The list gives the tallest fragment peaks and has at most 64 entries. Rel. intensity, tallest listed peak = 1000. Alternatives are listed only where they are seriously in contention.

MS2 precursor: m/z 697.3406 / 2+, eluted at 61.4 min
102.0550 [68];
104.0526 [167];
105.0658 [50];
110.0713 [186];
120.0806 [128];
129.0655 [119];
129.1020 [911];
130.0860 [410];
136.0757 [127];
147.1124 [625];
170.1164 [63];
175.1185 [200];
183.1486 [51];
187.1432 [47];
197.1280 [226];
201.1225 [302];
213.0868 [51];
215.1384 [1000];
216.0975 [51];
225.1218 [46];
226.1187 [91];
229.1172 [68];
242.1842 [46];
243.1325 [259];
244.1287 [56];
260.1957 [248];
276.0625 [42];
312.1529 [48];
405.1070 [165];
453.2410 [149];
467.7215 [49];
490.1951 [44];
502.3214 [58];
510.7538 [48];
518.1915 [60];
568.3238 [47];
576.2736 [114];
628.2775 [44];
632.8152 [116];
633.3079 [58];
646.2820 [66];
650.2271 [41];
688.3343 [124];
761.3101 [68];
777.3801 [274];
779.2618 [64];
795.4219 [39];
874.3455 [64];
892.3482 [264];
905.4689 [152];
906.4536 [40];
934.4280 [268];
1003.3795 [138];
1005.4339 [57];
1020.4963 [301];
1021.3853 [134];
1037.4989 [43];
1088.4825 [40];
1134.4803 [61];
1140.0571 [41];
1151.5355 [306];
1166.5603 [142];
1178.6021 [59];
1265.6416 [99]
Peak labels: a1 (102.0550), Imm-M (104.0526), y1-H2O (129.1020), y1-NH3 (130.0860), y1 (147.1124), a2 (215.1384), b2-H2O (225.1218), y2-H2O (242.1842), b2 (243.1325), int DK (244.1287), y2 (260.1957), int C[+57.0215]D (276.0625), int C[+57.0215]DE (405.1070), y7++ (453.2410), y4 (502.3214), y8++ (510.7538), int C[+57.0215]DEI (518.1915), y9++ (576.2736), y10++ (632.8152), precursor-H2O++ (688.3343), y6 (777.3801), b7-H2O (874.3455), b7 (892.3482), y7 (905.4689), b8-H2O (1003.3795), y8 (1020.4963), b8 (1021.3853), b9 (1134.4803), y9 (1151.5355)
Candidate peptides:
- EIMDKC[+57.0215]DEIIK (prob. 99%)
Mods: carbamidomethylation on C6; Molecular formula: C58H100N14O21S2; Calculated monoisotopic mass: 1392.6629 Da; Matched intensity: 67%; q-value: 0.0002; Observed mass: 1392.667 Da

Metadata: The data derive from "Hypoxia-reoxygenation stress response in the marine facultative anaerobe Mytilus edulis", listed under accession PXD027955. This one is from Mytilus edulis. Experimental condition: material: digestive gland mitochondria; extract: phosphoprotein enrichment; treatment: normoxic control. Proteolysis: trypsin. The peptides were measured on Q Exactive.